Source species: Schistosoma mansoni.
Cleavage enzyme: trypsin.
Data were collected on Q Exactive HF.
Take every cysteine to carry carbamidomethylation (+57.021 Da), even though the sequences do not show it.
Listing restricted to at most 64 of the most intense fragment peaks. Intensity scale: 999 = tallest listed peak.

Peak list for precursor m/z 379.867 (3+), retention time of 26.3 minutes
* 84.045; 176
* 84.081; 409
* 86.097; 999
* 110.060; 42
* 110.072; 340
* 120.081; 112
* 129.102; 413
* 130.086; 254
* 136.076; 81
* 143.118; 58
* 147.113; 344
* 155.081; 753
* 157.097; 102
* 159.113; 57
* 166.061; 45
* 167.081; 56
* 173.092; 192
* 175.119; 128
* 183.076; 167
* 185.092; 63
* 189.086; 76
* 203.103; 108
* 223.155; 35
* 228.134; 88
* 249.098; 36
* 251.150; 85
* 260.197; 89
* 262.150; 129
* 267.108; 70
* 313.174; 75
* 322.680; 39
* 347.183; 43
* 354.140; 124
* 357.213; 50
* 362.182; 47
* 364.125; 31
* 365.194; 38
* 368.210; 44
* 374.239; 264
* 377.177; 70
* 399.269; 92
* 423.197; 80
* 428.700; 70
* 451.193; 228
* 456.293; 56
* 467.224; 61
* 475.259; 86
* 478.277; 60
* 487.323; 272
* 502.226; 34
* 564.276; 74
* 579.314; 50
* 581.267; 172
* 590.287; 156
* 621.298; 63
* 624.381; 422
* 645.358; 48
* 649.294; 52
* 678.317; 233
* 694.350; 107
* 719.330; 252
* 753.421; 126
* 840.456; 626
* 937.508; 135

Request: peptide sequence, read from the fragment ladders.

A precursor at m/z 379.867 with charge 3+ means a neutral mass of 1136.579 Da.

y series from the C-terminal end, starting value H2O + H+ (19.018):
y1 147.113: +128.095 = K
y2 260.197: +113.084 = L/I
y3 374.239: +114.042 = N
y4 487.323: +113.084 = L/I
y5 624.381: +137.058 = H
y6 753.421: +129.040 = E
y7 840.456: +87.035 = S
y8 937.508: +97.052 = P
From the last y ion to the whole peptide (MH+): 200.08 = a gap (could be A + E, in either order)

Combined: [200.08]PSEHLNLK. These steps give only the mass of each gap. Each L may be isoleucine.

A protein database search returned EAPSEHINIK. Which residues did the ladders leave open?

The gap of 200.08 is EA, calculated 200.080.
Total: 1136.583 Da calculated, 1136.579 Da from the precursor.

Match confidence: 99%
Fragment ions: 84.045 immonium E-18 | 84.081 immonium K-17 | 86.097 immonium L/I | 110.072 immonium H | 129.102 y_1-18 | 130.086 y_1-17 | 147.113 y_1 | 157.097 int PS-28 | 167.081 int PS-18 | 173.092 a_2 | 183.076 b_2-18 | 185.092 int PS | 223.155 int HI-28 | 228.134 int IN | 249.098 int EH-18 | 251.150 int HI | 260.197 y_2 | 267.108 int EH | 313.174 y_8^3+ | 354.140 int SEH | 357.213 y_3-17 | 365.194 int HIN | 368.210 y_6-18^2+ | 374.239 y_3 | 451.193 int PSEH | 467.224 int SEHI | 478.277 int HINI | 487.323 y_4 | 564.276 int PSEHI | 624.381 y_5 | 678.317 int PSEHIN | 753.421 y_6 | 840.456 y_7 | 937.508 y_8